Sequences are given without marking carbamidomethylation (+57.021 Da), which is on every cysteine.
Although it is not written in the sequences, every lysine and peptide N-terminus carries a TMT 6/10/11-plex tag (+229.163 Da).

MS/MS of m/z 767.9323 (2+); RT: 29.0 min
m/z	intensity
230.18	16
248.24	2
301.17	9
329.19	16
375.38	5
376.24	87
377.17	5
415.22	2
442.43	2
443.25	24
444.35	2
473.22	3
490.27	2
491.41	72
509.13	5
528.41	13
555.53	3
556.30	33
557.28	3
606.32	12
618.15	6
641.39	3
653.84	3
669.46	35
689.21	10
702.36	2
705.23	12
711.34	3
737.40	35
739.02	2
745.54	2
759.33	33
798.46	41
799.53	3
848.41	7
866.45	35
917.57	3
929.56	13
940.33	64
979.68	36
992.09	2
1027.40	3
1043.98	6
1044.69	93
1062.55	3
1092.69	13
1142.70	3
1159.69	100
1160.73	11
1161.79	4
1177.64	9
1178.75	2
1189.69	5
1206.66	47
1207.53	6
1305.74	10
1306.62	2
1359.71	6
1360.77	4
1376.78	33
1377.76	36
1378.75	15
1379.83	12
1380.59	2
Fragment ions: 376.24 y1, 491.41 y2, 606.32 y3, 737.40 y4, 866.45 y5, 979.68 y6, 1092.69 y7, 1206.66 y8, 329.19 b1, 443.25 b2, 556.30 b3, 669.46 b4, 798.46 b5, 929.56 b6, 1044.69 b7, 1159.69 b8, 473.22 y2-H2O, 848.41 y5-H2O, 1189.69 y8-NH3, 1142.70 b8-NH3, 301.17 a1, 415.22 a2, 528.41 a3, 641.39 a4, 759.33 prec-H2O++, 377.17 y1 iso1, 444.35 b2 iso1, 557.28 b3 iso1, 799.53 b5 iso1, 1160.73 b8 iso1, 1207.53 y8 iso1
Proposed peptide: VNLLEMDDK - very strong
Mods: only the fixed ones
Formula: C61[13C]8H117N13[15N]2O21S
Calculated mass: 1533.8478 Da
Precursor mass error: +1.4 ppm
Share of listed intensity explained: 73%
Cleavages seen: 8 of 8
From protein: Serine/threonine-protein kinase Chk1 (CHEK1, O14757)
Location: 428-436
Organism: Homo sapiens

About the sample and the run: Sample source (organism): Homo sapiens. Sample conditions: material: cell line lysate. Protease: trypsin. The measurements used Orbitrap Fusion as the mass spectrometer and CID for fragmentation. Fragments were measured at unit resolution, so match them within 0.5 m/z.